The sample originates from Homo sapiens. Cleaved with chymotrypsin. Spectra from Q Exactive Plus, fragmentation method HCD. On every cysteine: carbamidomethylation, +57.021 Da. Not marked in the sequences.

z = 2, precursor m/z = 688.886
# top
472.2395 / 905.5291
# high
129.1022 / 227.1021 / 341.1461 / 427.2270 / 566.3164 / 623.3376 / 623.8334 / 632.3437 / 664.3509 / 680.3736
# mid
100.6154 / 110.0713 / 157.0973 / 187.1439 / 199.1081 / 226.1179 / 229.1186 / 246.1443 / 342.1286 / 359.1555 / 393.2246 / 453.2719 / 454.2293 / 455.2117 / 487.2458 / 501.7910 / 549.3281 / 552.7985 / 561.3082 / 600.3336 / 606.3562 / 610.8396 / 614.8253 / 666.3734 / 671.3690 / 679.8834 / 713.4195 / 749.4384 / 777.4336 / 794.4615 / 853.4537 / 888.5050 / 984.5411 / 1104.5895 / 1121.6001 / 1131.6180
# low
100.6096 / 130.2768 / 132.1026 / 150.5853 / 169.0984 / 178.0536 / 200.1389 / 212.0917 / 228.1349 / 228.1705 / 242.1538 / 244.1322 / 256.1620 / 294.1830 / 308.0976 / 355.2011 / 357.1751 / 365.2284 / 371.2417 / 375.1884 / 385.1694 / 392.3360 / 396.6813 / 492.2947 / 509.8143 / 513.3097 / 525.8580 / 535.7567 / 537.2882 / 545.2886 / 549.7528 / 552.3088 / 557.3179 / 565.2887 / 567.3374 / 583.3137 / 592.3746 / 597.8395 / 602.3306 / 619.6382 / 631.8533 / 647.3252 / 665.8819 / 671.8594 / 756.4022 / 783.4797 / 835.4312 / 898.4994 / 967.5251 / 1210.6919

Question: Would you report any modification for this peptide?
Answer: None to report.

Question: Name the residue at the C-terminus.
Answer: Leucine or isoleucine (L/I).

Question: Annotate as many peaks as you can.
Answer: {"132.10": "y1 +L", "246.14": "y2 +N", "375.19": "y3 +E", "472.24": "y4 +P", "600.33": "y5 +K", "713.42": "y6 +L", "984.54": "y8 +RD", "1121.60": "y9 +H", "561.31": "y9++", "610.84": "y10++ +V", "157.10": "b2 +GV", "256.16": "b3 +V", "393.22": "b4 +H", "549.33": "b5 +R", "664.35": "b6 +D", "777.43": "b7 +L", "905.53": "b8 +K", "453.27": "b8++", "501.79": "b9++ +P", "1131.62": "b10 +E", "566.32": "b10++", "623.34": "b11++ +N", "228.13": "y2-H2O", "229.12": "y2-NH3", "357.18": "y3-H2O", "454.23": "y4-H2O", "455.21": "y4-NH3", "583.31": "y5-NH3", "967.53": "y8-NH3", "1104.59": "y9-NH3", "552.31": "y9-H2O++", "552.80": "y9-NH3++", "602.33": "y10-NH3++", "647.33": "b6-NH3", "888.51": "b8-NH3", "557.32": "b10-H2O++", "614.83": "b11-NH3++", "129.10": "a2", "228.17": "a3", "365.23": "a4", "749.44": "a7", "679.88": "precursor-H2O++", "680.37": "precursor-NH3++", "199.11": "internal PE-CO", "227.10": "internal PE", "341.15": "internal PEN", "513.31": "internal RDLK", "110.07": "imm. H", "623.83": "b11++ iso1"}

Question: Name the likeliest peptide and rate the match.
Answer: GVVHRDLKPENL (0.85); or GVVHRDLKPENI (0.10)

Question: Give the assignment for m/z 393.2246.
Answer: For m/z 393.2246, the assignment is b4: the first 4 residues (GVVH), charge 1+.

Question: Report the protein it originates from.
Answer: Ribosomal protein S6 kinase alpha-5 (RPS6KA5, O75582), residues 539 to 550 (other genes whose proteins hold it: 3).

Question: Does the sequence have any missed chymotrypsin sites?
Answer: 1, C-terminal to L7.